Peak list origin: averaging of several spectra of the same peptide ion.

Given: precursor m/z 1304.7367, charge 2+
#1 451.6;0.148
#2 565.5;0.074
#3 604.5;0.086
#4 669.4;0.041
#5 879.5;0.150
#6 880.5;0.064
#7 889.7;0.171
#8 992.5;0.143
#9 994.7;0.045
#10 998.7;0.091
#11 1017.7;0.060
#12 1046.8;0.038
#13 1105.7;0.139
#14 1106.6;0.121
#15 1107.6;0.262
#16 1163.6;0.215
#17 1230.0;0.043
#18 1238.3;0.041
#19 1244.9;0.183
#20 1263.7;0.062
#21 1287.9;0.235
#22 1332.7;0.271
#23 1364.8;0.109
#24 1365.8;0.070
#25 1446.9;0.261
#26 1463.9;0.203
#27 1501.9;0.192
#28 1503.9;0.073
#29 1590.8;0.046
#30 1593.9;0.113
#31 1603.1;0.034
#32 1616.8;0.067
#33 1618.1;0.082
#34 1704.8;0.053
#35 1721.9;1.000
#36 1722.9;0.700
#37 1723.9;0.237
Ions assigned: 451.6 -> y1 +K[+304.2054], 565.5 -> y2 +N, 1244.9 -> y8, 1501.9 -> y11 +TVG, 1616.8 -> y12 +D, 879.5 -> b5, 992.5 -> b6 +L, 1107.6 -> b7 +D, 1364.8 -> b10 +TVG, 1590.8 -> b12 +PE, 880.5 -> b5 M+1, 1365.8 -> b10 M+1
Candidate: [+304.2054]-LC[+57.0215]AVMLDTVGPELQVINK[+304.2054] (fairly confident, 90%)
Bonds covered: 7 of 17

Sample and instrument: The biological material was derived from Arabidopsis thaliana. Note that fragmentation was by CID. Fragment tolerance: 0.5 m/z.